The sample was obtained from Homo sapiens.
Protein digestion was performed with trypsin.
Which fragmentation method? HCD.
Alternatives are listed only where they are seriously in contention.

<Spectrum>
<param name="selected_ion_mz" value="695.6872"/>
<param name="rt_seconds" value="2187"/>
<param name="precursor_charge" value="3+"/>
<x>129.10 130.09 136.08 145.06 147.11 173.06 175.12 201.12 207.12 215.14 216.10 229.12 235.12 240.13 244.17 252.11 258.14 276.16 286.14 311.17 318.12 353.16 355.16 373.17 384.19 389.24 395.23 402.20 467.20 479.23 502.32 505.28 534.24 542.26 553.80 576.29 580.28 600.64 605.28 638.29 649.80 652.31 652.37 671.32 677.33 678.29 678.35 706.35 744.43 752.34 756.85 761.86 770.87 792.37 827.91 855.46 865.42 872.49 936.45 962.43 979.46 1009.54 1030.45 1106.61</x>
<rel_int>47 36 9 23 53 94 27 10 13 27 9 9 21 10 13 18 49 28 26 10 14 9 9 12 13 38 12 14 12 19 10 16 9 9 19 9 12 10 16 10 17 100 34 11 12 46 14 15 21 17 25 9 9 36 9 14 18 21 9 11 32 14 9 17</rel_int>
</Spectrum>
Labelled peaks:
- 147.11: y1 +K
- 276.16: y2 +E
- 389.24: y3 +L
- 502.32: y4 +I
- 744.43: y7 +GNA
- 872.49: y8 +Q
- 1009.54: y9 +H
- 505.28: y9²⁺
- 553.80: y10²⁺ +P
- 600.64: y16³⁺
- 173.06: b1 +(carb)-E
- 286.14: b2 +I
- 373.17: b3 +S
- 638.29: b5 +QH
- 752.34: b6 +N
- 865.42: b7 +I
- 979.46: b8 +N
- 671.32: b11²⁺ +PHQ
- 756.85: b13²⁺ +GN
- 792.37: b14²⁺ +A
- 129.10: y1-H2O
- 130.09: y1-NH3
- 855.46: y8-NH3
- 355.16: b3-H2O
- 962.43: b8-NH3
- 145.06: a1
- 258.14: a2
- 201.12: int IS
- 207.12: int PH-CO
- 216.10: int SQ
- 235.12: int PH
- 252.11: int HN
- 353.16: int SQH
- 467.20: int SQHN
- 479.23: int HNIN
- 534.24: int PHQGN
- 605.28: int PHQGNA
Top hit: (carb)-EISQHNINPHQGNAILEK - secure
Calculated mass: 2084.0399 Da; Observed mass: 2084.040 Da; Residues the ladder does not order: Q4-H5, G12-N13